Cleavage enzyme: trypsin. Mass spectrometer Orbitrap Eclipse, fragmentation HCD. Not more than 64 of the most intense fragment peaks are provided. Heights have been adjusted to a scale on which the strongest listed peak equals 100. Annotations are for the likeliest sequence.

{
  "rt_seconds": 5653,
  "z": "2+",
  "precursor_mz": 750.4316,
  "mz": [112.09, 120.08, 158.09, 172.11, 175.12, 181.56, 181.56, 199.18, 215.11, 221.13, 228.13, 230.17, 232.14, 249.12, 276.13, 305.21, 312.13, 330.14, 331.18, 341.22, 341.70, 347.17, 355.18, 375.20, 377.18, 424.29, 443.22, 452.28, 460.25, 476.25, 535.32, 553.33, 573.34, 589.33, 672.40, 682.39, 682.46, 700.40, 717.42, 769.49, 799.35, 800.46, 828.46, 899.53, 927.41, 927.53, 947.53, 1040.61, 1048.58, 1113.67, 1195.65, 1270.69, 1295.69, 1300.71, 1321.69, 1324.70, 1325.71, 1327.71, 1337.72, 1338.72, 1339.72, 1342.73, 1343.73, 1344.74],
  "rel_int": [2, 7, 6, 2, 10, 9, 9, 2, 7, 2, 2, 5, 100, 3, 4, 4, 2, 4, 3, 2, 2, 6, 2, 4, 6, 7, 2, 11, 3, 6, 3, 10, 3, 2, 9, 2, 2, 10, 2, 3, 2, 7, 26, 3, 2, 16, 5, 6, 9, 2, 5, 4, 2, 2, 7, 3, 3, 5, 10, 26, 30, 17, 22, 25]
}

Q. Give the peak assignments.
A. 175.12 is y1 +R, 232.14 is y2 +G, 347.17 is y3 +D, 460.25 is y4 +I, 573.34 is y5 +I, 672.40 is y6 +V, 800.46 is y7 +Q, 947.53 is y8 +F, 1048.58 is y9 +T, 452.28 is b1 +(tmtpro)-F, 553.33 is b2 +T, 700.40 is b3 +F, 828.46 is b4 +Q, 927.53 is b5 +V, 1040.61 is b6 +I, 158.09 is y1-NH3, 215.11 is y2-NH3, 330.14 is y3-NH3, 443.22 is y4-NH3, 535.32 is b2-H2O, 682.39 is b3-H2O, 424.29 is a1, 899.53 is a5, 221.13 is TF-CO internal, 228.13 is QV internal, 249.12 is TF internal, 276.13 is FQ internal, 341.22 is QVI internal, 375.20 is FQV internal, 377.18 is TFQ internal, 476.25 is TFQV internal, 112.09 is imm R-NH3, 120.08 is imm F, 305.21 is whole tag

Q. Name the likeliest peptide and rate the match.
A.
- (tmtpro)-FTFQVIIDGR	secure